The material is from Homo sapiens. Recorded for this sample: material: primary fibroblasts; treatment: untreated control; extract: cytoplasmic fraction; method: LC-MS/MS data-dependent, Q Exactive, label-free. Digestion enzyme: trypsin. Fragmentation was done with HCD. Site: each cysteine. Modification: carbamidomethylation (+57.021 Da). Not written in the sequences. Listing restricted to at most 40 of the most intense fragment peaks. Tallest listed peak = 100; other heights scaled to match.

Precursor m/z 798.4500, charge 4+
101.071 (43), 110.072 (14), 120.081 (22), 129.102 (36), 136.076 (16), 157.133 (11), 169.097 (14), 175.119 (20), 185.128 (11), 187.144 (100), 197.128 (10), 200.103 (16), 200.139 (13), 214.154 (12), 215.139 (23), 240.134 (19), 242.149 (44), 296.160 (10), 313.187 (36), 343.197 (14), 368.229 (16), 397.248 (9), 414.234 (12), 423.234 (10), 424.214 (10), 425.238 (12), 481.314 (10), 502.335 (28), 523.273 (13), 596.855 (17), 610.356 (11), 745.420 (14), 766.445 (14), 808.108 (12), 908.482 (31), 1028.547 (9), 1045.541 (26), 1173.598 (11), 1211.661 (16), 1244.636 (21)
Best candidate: TLQALQIPAAKLEGVLAEVAQHYQDTLIR picked at isotope +1, probability 90%
Formula: C143H237N39O43
Monoisotopic mass: 3188.7557 Da
Share of listed intensity explained: 81%
Protein's organism: Homo sapiens
Explained peaks: 175.119 y1 | 502.335 y4 | 745.420 y6 | 908.482 y7 | 1045.541 y8 | 523.273 y8++ | 1173.598 y9 | 1244.636 y10 | 1211.661 y22++ | 808.108 y22+++ | 215.139 b2 | 343.197 b3 | 414.234 b4 | 197.128 b2-H2O | 187.144 a2 | 157.133 internal AL-CO | 169.097 internal PA | 185.128 internal AL | 200.103 internal QA | 200.139 internal AK | 214.154 internal LQ-CO | 240.134 internal PAA | 242.149 internal LQ | 313.187 internal LQA | 368.229 internal PAAK | 481.314 internal PAAKL | 610.356 internal PAAKLE | 101.071 imm Q | 110.072 imm H | 136.076 imm Y